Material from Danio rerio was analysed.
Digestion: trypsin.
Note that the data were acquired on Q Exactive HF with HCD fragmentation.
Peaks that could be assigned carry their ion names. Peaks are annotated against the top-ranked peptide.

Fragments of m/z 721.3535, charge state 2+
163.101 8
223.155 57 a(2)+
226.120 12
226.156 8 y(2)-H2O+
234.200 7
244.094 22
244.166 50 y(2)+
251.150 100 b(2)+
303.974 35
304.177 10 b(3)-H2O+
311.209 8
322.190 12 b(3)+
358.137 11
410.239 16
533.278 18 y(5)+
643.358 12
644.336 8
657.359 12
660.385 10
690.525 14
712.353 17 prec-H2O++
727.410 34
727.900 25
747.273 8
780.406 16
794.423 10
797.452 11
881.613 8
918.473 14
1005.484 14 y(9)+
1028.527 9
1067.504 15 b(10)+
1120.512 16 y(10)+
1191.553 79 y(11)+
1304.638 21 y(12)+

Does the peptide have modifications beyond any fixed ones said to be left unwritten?
Modifications to report: none.

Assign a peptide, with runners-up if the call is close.
HLADTIEEGTMPK (prob. 99%)

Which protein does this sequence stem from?
Guanine nucleotide-binding protein (G protein), alpha transducing activity polypeptide 1 (gnat1, Q90WX6), residues 105 to 117.

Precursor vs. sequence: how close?
The calculated m/z comes out at 721.3532, for an error of +0.4 ppm.